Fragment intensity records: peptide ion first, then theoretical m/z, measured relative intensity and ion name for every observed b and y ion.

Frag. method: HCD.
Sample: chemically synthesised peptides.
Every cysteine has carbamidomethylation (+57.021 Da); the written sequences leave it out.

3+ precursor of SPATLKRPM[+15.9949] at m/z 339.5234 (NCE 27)
#1 166.053 53 = y1
#2 185.092 123 = b2
#3 263.106 140 = y2
#4 274.155 35 = y4²⁺
#5 330.697 123 = y5²⁺
#6 357.177 35 = b4
#7 381.221 403 = y6²⁺
#8 416.739 912 = y7²⁺
#9 419.207 193 = y3
#10 465.266 999 = y8²⁺
#11 547.302 421 = y4
#12 660.386 245 = y5
#13 761.434 298 = y6
#14 832.471 123 = y7

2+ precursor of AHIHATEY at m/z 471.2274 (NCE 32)
#1 182.081 939 = y1
#2 209.103 999 = b2
#3 230.127 250 = b4²⁺
#4 265.645 240 = b5²⁺
#5 311.124 40 = y2
#6 316.169 380 = b6²⁺
#7 322.187 579 = b3
#8 380.690 190 = b7²⁺
#9 435.709 40 = y7²⁺
#10 459.246 619 = b4
#11 483.209 10 = y4
#12 530.283 350 = b5
#13 620.267 70 = y5
#14 631.331 190 = b6
#15 733.352 80 = y6
#16 760.374 140 = b7
#17 870.410 20 = y7

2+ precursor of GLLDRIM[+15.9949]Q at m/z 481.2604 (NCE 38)
#1 147.076 304 = y1
#2 171.113 478 = b2
#3 294.112 261 = y2
#4 555.325 413 = b5
#5 563.297 195 = y4
#6 668.409 109 = b6
#7 678.324 760 = y5
#8 791.408 999 = y6
#9 815.444 87 = b7

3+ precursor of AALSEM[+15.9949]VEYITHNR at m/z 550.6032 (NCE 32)
#1 143.081 430 = b2
#2 175.119 130 = y1
#3 213.614 30 = y3²⁺
#4 256.166 130 = b3
#5 264.138 50 = y4²⁺
#6 289.162 190 = y2
#7 320.680 20 = y5²⁺
#8 343.198 40 = b4
#9 402.212 70 = y6²⁺
#10 426.221 300 = y3
#11 466.733 100 = y7²⁺
#12 516.267 170 = y8²⁺
#13 527.268 899 = y4
#14 589.785 370 = y9²⁺
#15 640.353 450 = y5
#16 654.306 230 = y10²⁺
#17 697.822 999 = y11²⁺
#18 754.364 310 = y12²⁺
#19 789.883 70 = y13²⁺
#20 803.416 649 = y6
#21 932.458 619 = y7
#22 1031.527 320 = y8
#23 1178.562 50 = y9

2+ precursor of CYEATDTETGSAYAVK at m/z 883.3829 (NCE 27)
#1 147.113 130 = y1
#2 246.181 50 = y2
#3 317.218 160 = y3
#4 324.101 769 = b2
#5 453.144 999 = b3
#6 480.282 130 = y4
#7 524.181 290 = b4
#8 551.319 40 = y5
#9 625.229 100 = b5
#10 695.372 210 = y7
#11 740.256 50 = b6
#12 796.420 360 = y8
#13 925.463 260 = y9
#14 1026.510 460 = y10
#15 1141.537 669 = y11
#16 1242.585 819 = y12
#17 1313.622 829 = y13
#18 1442.665 629 = y14

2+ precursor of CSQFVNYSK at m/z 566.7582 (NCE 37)
#1 147.113 509 = y1
#2 234.145 999 = y2
#3 248.070 360 = b2
#4 376.129 400 = b3
#5 379.198 80 = y6²⁺
#6 397.208 649 = y3
#7 511.251 879 = y4
#8 523.197 120 = b4
#9 610.320 500 = y5
#10 757.388 549 = y6
#11 885.446 130 = y7
#12 972.479 120 = y8

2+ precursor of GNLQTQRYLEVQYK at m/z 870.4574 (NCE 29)
#1 147.113 394 = y1
#2 172.072 242 = b2
#3 285.156 151 = b3
#4 310.176 999 = y2
#5 413.214 61 = b4
#6 438.235 394 = y3
#7 537.303 424 = y4
#8 602.309 303 = b10²⁺
#9 651.844 121 = b11²⁺
#10 666.346 182 = y5
#11 715.873 91 = b12²⁺
#12 797.405 121 = b13²⁺
#13 798.422 151 = b7
#14 961.485 91 = b8
#15 1074.569 333 = b9
#16 1203.612 969 = b10
#17 1302.680 666 = b11
#18 1327.700 121 = y10
#19 1430.739 605 = b12
#20 1593.802 121 = b13

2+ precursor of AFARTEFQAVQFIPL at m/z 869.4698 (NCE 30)
#1 219.113 10 = b2
#2 229.155 999 = y2
#3 342.239 30 = y3
#4 446.251 30 = b4
#5 476.238 130 = b8²⁺
#6 511.756 340 = b9²⁺
#7 547.299 40 = b5
#8 561.291 110 = b10²⁺
#9 625.320 50 = b11²⁺
#10 676.341 40 = b6
#11 698.854 130 = b12²⁺
#12 823.410 40 = b7
#13 951.468 80 = b8
#14 1022.505 180 = b9
#15 1121.574 150 = b10
#16 1249.632 120 = b11
#17 1396.701 110 = b12
#18 1509.785 150 = b13